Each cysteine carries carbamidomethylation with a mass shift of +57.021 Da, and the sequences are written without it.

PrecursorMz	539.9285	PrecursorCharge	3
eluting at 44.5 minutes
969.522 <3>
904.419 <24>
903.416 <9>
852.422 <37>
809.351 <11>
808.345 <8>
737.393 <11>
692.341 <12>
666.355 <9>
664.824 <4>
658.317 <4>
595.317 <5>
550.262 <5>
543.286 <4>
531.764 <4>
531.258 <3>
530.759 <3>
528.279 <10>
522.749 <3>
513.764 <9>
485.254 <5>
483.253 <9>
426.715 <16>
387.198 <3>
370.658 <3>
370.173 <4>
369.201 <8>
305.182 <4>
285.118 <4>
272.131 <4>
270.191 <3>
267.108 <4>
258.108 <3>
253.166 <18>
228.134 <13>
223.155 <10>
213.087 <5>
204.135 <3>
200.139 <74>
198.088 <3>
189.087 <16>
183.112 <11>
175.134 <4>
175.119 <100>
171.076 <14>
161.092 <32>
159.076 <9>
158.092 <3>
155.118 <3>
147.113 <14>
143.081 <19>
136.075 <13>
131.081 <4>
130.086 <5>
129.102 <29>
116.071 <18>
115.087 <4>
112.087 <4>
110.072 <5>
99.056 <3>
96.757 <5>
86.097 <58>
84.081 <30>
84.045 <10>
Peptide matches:
#1 TSTGGSTGPTIDHTTGK, high, 99%
Modified residues: none | Molecular formula: C65H108N20O28 | Calculated mass: 1616.7642 Da | Mass error: -0.3 ppm | Cleavages seen: 9 of 16 | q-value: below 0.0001 | Protein: MAM and LDL-receptor class A domain-containing protein 1 (TRIADDRAFT_59472, B3S5T8) | Residues: 4623-4639 | Measured neutral mass: 1616.764 Da | Residues the ladder does not order: T1-S2, G4-T7, P9-I11, H13-T14
Peak annotations: 84.081 immonium K-NH3, 86.097 immonium L/I, 110.072 immonium H, 129.102 y1-H2O+, 130.086 y1-NH3+, 147.113 y1+, 161.092 a2+, 171.076 b2-H2O+, 189.087 b2+, 204.135 y2+, 305.182 y3+, 485.254 y9++, 513.764 y10++, 543.286 y5+, 658.317 y6+, 664.824 y14++

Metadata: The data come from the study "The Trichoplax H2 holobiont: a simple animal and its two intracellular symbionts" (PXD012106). The sample is from Trichoplax sp. H2. Sample details: material: whole animals. The digesting enzyme was trypsin. Which instrument and fragmentation? Q Exactive and HCD.